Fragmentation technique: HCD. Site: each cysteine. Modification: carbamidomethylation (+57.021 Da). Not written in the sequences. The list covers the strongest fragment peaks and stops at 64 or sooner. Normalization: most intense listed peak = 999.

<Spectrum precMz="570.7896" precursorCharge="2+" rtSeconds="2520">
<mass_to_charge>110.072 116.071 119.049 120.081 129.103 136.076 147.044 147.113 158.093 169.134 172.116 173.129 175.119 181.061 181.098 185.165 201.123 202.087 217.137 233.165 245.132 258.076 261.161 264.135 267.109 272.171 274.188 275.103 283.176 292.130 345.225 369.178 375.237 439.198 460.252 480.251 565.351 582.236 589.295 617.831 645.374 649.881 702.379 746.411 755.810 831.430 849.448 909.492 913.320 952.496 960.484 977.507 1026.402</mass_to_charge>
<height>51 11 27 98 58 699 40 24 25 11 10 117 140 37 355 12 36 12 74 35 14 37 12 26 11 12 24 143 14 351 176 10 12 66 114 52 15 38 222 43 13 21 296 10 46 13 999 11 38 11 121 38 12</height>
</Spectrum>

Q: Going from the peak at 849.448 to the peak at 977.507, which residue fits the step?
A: The step is 128.059; glutamine (Q) has residue mass 128.059 and matches it.

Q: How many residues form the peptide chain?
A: 9 residues.

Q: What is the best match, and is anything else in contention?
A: YQFLEDAVR (secure, 99%)

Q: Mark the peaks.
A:
- y1, 175.119
- y2, 274.188
- y3, 345.225
- y4, 460.252
- y5, 589.295
- y6, 702.379
- y7, 849.448
- y8, 977.507
- b2, 292.130
- b3, 439.198
- y1-NH3, 158.093
- y7-H2O, 831.430
- y8-NH3, 960.484
- y8-H2O(2+), 480.251
- b2-NH3, 275.103
- a2, 264.135
- FL-CO internal, 233.165
- FL internal, 261.161
- immonium F, 120.081
- immonium Y, 136.076

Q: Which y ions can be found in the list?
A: y1, y2, y3, y4, y5, y6, y7 and y8.